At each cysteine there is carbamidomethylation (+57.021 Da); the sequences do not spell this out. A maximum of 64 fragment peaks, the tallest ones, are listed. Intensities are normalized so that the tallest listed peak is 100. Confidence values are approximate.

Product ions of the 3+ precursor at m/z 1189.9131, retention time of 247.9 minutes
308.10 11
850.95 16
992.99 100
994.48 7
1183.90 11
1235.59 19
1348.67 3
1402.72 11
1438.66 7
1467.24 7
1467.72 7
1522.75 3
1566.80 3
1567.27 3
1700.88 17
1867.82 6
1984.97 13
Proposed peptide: FCQAQEGNEAVKEFVEPLAAINKEWGELTMK at M+1
Confidence in the match: 20%
Runners-up: FCQAQEGN[Deamidated]EAVKEFVEPLAAINKEWGELTMK (confidence 15%); FCQAQEGN[Deamidated]EAVKEFVEPLAALNKEWGELTMK (confidence 15%)
Marked peaks (first sequence): y10 1235.59; y11 1348.67; y15 1700.88; y15^2+ 850.95; b2 308.10; y12-17 1402.72; precursor-17^3+ 1183.90

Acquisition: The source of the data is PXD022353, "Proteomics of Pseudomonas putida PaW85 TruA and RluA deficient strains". The biological source of the sample is Pseudomonas putida KT2440. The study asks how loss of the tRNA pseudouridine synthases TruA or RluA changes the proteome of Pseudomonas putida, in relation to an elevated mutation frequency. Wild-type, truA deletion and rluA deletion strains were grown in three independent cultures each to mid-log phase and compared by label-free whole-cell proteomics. The sample: strain: PaW85 (KT2440 isogenic); material: whole cells; genotype: truA deletion; medium: M9 glucose + casamino acids; time: mid-log phase. Digestion was done with trypsin. MS used: LTQ Orbitrap XL.